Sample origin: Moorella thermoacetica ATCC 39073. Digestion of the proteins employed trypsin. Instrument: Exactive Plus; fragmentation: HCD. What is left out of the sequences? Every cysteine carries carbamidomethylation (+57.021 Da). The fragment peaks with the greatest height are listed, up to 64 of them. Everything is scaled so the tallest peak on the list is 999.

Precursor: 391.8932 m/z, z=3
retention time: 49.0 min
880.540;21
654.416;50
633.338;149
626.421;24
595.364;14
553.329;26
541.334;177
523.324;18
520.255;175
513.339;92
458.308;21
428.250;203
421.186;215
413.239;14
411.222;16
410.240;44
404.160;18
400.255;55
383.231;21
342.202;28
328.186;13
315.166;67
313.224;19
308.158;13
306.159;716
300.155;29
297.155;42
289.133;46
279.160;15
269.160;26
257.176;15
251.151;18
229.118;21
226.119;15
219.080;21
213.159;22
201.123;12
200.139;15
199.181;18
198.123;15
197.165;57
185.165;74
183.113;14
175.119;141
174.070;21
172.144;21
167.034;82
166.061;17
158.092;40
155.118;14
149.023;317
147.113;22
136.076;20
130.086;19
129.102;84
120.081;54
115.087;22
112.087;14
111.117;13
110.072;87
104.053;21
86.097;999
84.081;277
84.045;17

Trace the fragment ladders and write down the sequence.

Neutral precursor mass: 1172.658 Da, from m/z 391.8932 at charge 3+.

Reading from the C-terminal end, the y series starts at water plus a proton (19.018):
y1 175.119: +156.101 = R
y2 306.159: +131.040 = M
y3 421.186: +115.027 = D
y4 520.255: +99.069 = V
y5 633.338: +113.083 = L/I
What remains between the final y ion and the whole peptide (MH+)? 540.33 = an open gap

The b series is read from the N-terminus and starts from a proton (1.007):
b2 200.139: +199.132 = possibly A + K
b3 315.166: +115.027 = D
b4 428.250: +113.084 = L/I
b5 541.334: +113.084 = L/I
b6 654.416: +113.082 = L/I

Result: <199.132>DLLLVDMR, incomplete where a mass is shown. L stands for leucine or isoleucine, which have the same mass.

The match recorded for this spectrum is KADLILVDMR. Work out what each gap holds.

KA accounts for the 199.132 gap (calc. 199.132).
The whole peptide comes to 1172.659 Da, against 1172.658 measured.

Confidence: high, 99%
Annotated peaks: 84.081 is Imm-K-NH3, 86.097 is Imm-L/I, 104.053 is Imm-M, 112.087 is Imm-R-NH3, 158.092 is y1-NH3, 172.144 is a2, 175.119 is y1, 183.113 is b2-NH3, 185.165 is LV-CO internal, 200.139 is b2, 201.123 is DL-CO internal, 213.159 is LV internal, 229.118 is DL internal, 289.133 is y2-NH3, 297.155 is b3-H2O, 300.155 is ADL internal, 306.159 is y2, 315.166 is b3, 328.186 is LVD internal, 342.202 is DLI internal, 400.255 is a4, 404.160 is y3-NH3, 410.240 is b4-H2O, 411.222 is b4-NH3, 413.239 is ADLI internal, 421.186 is y3, 428.250 is b4, 513.339 is a5, 520.255 is y4, 523.324 is b5-H2O, 541.334 is b5, 626.421 is a6, 633.338 is y5, 654.416 is b6